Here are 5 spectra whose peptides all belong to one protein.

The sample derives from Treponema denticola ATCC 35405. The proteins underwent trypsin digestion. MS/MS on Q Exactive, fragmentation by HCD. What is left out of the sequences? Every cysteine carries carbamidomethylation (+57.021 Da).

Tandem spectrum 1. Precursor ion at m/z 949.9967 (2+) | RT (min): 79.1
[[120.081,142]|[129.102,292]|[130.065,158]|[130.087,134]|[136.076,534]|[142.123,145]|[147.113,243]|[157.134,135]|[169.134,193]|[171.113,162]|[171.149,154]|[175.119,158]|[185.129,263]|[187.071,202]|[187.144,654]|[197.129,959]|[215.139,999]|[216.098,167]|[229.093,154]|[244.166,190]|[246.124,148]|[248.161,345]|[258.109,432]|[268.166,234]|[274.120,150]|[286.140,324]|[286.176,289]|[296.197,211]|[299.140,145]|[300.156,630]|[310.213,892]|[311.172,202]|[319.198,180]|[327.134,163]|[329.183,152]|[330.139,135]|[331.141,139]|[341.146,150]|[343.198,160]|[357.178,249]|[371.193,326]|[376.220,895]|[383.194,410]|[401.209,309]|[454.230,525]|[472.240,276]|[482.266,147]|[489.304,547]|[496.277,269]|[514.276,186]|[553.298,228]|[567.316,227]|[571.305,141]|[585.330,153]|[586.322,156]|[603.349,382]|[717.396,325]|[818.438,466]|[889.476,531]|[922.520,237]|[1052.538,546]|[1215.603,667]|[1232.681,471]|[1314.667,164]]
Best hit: LTLADAVYYATNNLGATK
P(correct): 99%
Not ruled out: none
Peak annotations: 147.113: y1; 248.161: y2; 319.198: y3; 376.220: y4; 489.304: y5; 603.349: y6; 717.396: y7; 818.438: y8; 889.476: y9; 1052.538: y10; 1215.603: y11; 1314.667: y12; 215.139: b2; 585.330: b6; 129.102: y1-H2O; 130.087: y1-NH3; 586.322: y6-NH3; 197.129: b2-H2O; 310.213: b3-H2O; 496.277: b5-H2O; 567.316: b6-H2O; 187.144: a2; 157.134: internal-LA-CO; 171.113: internal-AV; 185.129: internal-LA; 187.071: internal-AD; 216.098: internal-TN; 229.093: internal-NN; 258.109: internal-ADA; 268.166: internal-TLA-H2O; 286.140: internal-DAV; 286.176: internal-TLA; 299.140: internal-YY-CO; 300.156: internal-LAD; 327.134: internal-YY; 330.139: internal-TNN; 343.198: internal-LGAT; 357.178: internal-ADAV; 371.193: internal-LADA; 136.076: Y immonium

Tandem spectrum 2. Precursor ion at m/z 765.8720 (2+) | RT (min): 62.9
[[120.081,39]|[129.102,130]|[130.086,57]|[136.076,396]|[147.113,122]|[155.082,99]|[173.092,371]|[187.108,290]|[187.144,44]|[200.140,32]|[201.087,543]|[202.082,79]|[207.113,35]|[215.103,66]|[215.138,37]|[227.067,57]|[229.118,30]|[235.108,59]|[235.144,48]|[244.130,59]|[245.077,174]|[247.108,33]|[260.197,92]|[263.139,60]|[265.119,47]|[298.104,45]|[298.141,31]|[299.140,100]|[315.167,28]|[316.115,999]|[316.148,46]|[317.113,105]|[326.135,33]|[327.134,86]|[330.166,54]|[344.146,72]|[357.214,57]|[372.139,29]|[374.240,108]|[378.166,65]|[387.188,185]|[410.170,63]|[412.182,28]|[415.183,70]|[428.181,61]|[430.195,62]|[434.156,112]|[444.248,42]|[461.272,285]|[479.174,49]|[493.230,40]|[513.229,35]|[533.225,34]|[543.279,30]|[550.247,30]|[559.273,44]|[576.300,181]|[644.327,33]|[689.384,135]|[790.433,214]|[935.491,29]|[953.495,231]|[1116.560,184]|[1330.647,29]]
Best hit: AEDVYYTLDSNLK
P(correct): 99%
Not ruled out: none
Peak annotations: 147.113: y1; 260.197: y2; 374.240: y3; 461.272: y4; 576.300: y5; 689.384: y6; 790.433: y7; 953.495: y8; 1116.560: y9; 1330.647: y11; 201.087: b2; 316.115: b3; 415.183: b4; 129.102: y1-H2O; 130.086: y1-NH3; 357.214: y3-NH3; 444.248: y4-NH3; 559.273: y5-NH3; 935.491: y8-H2O; 298.104: b3-H2O; 173.092: a2; 387.188: a4; 187.108: internal-DV-CO; 187.144: internal-TL-CO; 202.082: internal-SN; 215.103: internal-DV; 215.138: internal-TL; 227.067: internal-ED-H2O; 229.118: internal-LD; 235.144: internal-VY-CO; 245.077: internal-ED; 247.108: internal-YT-H2O; 263.139: internal-VY; 265.119: internal-YT; 299.140: internal-YY-CO; 315.167: internal-SNL; 326.135: internal-EDV-H2O; 327.134: internal-YY; 330.166: internal-TLD; 344.146: internal-EDV; 378.166: internal-DVY; 410.170: internal-YYT-H2O; 428.181: internal-YYT; 430.195: internal-LDSN; 493.230: internal-YTLD; 136.076: Y immonium

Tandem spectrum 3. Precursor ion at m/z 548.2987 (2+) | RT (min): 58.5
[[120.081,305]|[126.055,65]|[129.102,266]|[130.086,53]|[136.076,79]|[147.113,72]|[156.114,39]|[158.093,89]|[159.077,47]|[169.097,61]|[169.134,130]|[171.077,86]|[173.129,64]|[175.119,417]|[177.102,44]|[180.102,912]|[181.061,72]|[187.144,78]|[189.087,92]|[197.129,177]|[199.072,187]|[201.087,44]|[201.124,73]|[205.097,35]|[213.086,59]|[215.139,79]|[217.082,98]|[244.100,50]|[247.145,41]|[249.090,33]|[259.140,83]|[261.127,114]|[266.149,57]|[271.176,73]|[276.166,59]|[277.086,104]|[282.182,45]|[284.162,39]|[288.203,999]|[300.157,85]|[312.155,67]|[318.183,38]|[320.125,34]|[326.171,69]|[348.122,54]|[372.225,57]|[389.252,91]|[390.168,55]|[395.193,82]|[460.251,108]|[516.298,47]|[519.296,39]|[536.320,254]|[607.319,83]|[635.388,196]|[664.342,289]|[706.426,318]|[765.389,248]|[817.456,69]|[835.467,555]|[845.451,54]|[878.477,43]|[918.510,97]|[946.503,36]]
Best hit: LM(+15.99)EAVFLTR
P(correct): 99%
Not ruled out: none
Peak annotations: 175.119: y1; 276.166: y2; 389.252: y3; 536.320: y4; 635.388: y5; 706.426: y6; 835.467: y7; 261.127: b2; 390.168: b3; 158.093: y1-NH3; 259.140: y2-NH3; 372.225: y3-NH3; 519.296: y4-NH3; 817.456: y7-H2O; 918.510: y8-CH4SO; 197.129: b2-CH4SO; 326.171: b3-CH4SO; 516.298: p-CH4SO++; 300.157: internal-EAV; 318.183: internal-AVF; 348.122: internal-M(+15.99)EA; 120.081: F immonium

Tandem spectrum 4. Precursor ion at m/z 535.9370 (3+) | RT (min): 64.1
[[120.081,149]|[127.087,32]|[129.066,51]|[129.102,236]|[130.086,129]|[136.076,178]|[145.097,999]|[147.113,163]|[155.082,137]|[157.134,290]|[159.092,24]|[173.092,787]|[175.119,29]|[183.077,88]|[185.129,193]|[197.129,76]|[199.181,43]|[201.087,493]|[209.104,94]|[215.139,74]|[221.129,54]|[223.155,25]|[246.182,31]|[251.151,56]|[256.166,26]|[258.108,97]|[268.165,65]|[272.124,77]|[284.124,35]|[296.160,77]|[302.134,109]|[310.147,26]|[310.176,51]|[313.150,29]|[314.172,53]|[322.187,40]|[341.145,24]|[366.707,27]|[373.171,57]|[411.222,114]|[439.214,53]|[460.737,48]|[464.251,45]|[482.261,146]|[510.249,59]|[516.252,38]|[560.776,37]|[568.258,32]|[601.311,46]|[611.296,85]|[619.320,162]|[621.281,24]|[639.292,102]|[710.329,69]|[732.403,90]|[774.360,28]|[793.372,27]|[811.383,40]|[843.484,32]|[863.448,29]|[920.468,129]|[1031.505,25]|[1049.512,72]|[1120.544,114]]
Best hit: TAEAIAEGMLHATYK
P(correct): 99%
Not ruled out: none
Peak annotations: 147.113: y1; 310.176: y2; 411.222: y3; 482.261: y4; 619.320: y5; 732.403: y6; 366.707: y6++; 863.448: y7; 920.468: y8; 460.737: y8++; 1049.512: y9; 1120.544: y10; 560.776: y10++; 173.092: b2; 302.134: b3; 373.171: b4; 129.102: y1-H2O; 130.086: y1-NH3; 464.251: y4-H2O; 601.311: y5-H2O; 1031.505: y9-H2O; 516.252: y9-H2O++; 155.082: b2-H2O; 284.124: b3-H2O; 145.097: a2; 157.134: internal-AI-CO; 183.077: internal-AE-H2O; 185.129: internal-AI; 201.087: internal-AE; 209.104: internal-HA; 223.155: internal-LH-CO; 251.151: internal-LH; 256.166: internal-AIA; 258.108: internal-AEG; 272.124: internal-AEA; 296.160: internal-EAI-H2O; 314.172: internal-EAI; 322.187: internal-LHA; 439.214: internal-GMLH; 136.076: Y immonium

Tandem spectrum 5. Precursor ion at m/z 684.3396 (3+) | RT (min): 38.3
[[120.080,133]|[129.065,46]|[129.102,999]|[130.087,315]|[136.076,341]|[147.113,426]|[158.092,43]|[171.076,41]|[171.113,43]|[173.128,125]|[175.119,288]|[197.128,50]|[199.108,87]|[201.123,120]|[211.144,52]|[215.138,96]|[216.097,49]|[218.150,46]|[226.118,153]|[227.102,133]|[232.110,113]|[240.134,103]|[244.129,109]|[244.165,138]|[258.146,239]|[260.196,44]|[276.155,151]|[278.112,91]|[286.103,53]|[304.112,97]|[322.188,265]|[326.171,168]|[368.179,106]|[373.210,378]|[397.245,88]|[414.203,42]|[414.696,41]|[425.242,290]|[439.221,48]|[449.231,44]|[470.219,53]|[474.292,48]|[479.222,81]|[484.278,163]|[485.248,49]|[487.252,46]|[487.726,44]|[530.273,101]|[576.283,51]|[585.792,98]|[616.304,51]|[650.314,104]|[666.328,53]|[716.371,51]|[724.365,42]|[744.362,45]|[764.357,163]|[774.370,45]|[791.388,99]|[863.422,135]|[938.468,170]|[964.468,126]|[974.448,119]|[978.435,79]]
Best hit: SDRKEQTEITVNYNPEK
P(correct): 99%
Not ruled out: none
Peak annotations: 147.113: y1; 276.155: y2; 373.210: y3; 487.252: y4; 244.129: y4++; 650.314: y5; 764.357: y6; 863.422: y7; 964.468: y8; 616.304: b5; 744.362: b6; 974.448: b8; 487.726: b8++; 129.102: y1-H2O; 130.087: y1-NH3; 258.146: y2-H2O; 470.219: y4-NH3; 530.273: y9-H2O++; 414.203: b7-H2O++; 414.696: b7-NH3++; 479.222: b8-NH3++; 585.792: b10-H2O++; 774.370: b13-NH3++; 716.371: a6; 136.076: Y immonium

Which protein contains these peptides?
Probable cytosol aminopeptidase (pepA, Q73QZ3).

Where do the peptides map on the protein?
AEDVYYTLDSNLK (39-51), TAEAIAEGMLHATYK (103-117), SDRKEQTEITVNYNPEK (123-139), LMEAVFLTR (155-163), LTLADAVYYATNNLGATK (329-346).

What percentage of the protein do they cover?
72 out of 476 residues (15%).